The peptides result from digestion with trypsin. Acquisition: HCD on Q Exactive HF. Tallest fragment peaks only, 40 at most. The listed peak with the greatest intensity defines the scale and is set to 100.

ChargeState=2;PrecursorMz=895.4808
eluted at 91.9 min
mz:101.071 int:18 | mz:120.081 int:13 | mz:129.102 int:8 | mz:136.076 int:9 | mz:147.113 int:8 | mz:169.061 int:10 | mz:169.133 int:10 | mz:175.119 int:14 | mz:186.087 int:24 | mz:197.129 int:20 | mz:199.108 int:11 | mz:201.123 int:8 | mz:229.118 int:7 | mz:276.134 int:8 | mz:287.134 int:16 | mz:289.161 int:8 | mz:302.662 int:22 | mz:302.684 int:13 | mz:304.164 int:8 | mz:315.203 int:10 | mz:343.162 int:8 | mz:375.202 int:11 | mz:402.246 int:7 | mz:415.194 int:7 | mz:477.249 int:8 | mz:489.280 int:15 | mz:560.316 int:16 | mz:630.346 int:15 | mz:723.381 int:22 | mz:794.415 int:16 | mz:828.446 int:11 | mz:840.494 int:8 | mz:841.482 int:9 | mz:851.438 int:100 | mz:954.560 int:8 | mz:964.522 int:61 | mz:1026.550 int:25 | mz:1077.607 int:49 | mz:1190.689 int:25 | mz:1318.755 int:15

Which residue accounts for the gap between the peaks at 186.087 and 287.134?
Gap: 101.047 | Match: threonine (T) | Residue mass: 101.048

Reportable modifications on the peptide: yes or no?
No reportable modification.

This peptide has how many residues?
17 residues.

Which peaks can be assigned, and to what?
175.119 y1 +R, 289.161 y2 +N, 402.246 y3 +L, 489.280 y4 +S, 560.316 y5 +A, 723.381 y6 +Y, 794.415 y7 +A, 851.438 y8 +G, 964.522 y9 +L, 1077.607 y10 +L, 1190.689 y11 +L, 1318.755 y12 +Q, 186.087 b2 +GQ, 287.134 b3 +T, 169.061 b2-NH3, 201.123 internal SL, 415.194 internal QTGQ, 101.071 Q immonium, 136.076 Y immonium

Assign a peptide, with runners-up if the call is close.
GQTGQQLLLGAYASLNR
Confidence: secure, 99%

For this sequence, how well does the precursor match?
Calc. m/z 895.4814, error -0.7 ppm.

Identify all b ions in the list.
b2 and b3.